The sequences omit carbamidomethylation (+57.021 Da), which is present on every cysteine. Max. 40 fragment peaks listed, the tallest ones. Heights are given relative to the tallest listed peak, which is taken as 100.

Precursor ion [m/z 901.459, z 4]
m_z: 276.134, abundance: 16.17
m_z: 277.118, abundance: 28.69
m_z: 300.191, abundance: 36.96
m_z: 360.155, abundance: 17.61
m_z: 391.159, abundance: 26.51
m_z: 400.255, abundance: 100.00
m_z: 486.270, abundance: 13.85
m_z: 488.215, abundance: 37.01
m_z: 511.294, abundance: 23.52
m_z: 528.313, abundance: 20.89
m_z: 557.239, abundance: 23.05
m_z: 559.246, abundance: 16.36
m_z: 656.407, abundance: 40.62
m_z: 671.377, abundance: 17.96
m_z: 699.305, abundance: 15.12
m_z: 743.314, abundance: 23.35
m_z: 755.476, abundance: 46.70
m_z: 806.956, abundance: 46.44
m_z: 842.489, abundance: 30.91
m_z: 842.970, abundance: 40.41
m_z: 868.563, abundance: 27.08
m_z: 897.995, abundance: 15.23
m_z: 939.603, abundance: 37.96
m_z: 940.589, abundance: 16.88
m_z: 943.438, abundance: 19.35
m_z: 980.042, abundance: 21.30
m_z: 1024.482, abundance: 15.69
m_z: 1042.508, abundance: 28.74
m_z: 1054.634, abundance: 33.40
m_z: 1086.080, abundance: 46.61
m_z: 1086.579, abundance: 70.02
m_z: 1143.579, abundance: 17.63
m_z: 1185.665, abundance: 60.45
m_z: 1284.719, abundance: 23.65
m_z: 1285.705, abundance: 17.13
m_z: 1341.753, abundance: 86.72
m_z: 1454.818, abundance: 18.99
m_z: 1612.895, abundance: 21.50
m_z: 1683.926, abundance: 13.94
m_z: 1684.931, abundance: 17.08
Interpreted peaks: y4+ = 400.255, y5+ = 528.313, y6+ = 656.407, y7+ = 755.476, y8+ = 868.563, y9+ = 939.603, y10+ = 1054.634, y11+ = 1185.665, y12+ = 1284.719, y13+ = 1341.753, y13++ = 671.377, y14+ = 1454.818, y16+ = 1612.895, y16++ = 806.956, y17+ = 1683.926, y17++ = 842.489, y19++ = 980.042, y21++ = 1086.080, b3+ = 300.191, b4+ = 486.270, b9+ = 943.438, b10+ = 1042.508, y5-NH3+ = 511.294, y18-NH3++ = 897.995, b10-H2O+ = 1024.482, internal FQ = 276.134, internal FE = 277.118, internal PDF = 360.155, internal FEN = 391.159, internal FENP = 488.215, y21++ isotope = 1086.579, y17+ isotope = 1684.931
Proposed sequence: TVVWN[Deamidated]GPMGVFENPDFQAGTIGVMDAIVKQPGVK (confidence 90%)
Share of listed intensity explained: 86%
Cleavages seen: 19 of 33
Source protein: Phosphoglycerate kinase (pgk, Q8DVV2)
Position in protein: 316-349
Species: Streptococcus mutans
Neutral mass: 3601.807 Da
Order not fixed by the main ion series: T1-V3, N5-G9, F11-N13, P14-D15, F16-Q17, G19-T20, P31-K34

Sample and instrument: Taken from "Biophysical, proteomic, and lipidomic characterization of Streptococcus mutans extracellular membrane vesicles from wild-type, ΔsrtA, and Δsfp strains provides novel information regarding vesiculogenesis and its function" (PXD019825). Species of origin: Streptococcus mutans serotype C. Conditions of this sample: material: cytoplasmic membrane; medium: Terleckyj defined medium; genotype: srtA deletion. Peptides were produced with trypsin as the protease. Measured on Q Exactive HF.